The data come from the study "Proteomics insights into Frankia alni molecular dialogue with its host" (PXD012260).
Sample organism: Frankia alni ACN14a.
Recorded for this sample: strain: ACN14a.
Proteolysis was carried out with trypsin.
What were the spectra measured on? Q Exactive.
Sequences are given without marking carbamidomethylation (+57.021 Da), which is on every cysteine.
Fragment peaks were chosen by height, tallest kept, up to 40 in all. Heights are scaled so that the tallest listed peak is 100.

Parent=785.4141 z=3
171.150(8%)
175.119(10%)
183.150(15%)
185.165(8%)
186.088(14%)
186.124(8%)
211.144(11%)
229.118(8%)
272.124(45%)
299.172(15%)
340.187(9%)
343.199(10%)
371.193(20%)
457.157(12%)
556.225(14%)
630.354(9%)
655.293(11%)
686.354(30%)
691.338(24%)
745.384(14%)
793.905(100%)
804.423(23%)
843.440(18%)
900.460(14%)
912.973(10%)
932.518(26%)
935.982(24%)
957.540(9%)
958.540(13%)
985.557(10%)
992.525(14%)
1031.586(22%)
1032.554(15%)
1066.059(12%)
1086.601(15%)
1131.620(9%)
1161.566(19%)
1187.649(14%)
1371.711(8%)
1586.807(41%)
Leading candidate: AAEVLANVPDDEVVKITETNAR
Conf.: secure, 99%
Theoretical neutral mass: 2353.2125 Da; Error: +3.4 ppm; Intensity explained: 68%; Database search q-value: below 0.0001; Measured neutral mass: 2353.220 Da
Peak labels: y1 +R = 175.12; y6 = 691.34; y7 +I = 804.42; y8 +K = 932.52; y9 +V = 1031.59; y11^2 +EV = 630.35; y13^2 +DD = 745.38; y14 +P = 1586.81; y14^2 = 793.91; y15^2 +V = 843.44; y16^2 +N = 900.46; y17^2 +A = 935.98; y18^2 +L = 992.53; b3 +AAE = 272.12; b4 +V = 371.19; a4 = 343.20; AN internal = 186.09; EV internal = 229.12; LAN internal = 299.17; PDDE internal = 457.16; PDDEV internal = 556.23; PDDEVV internal = 655.29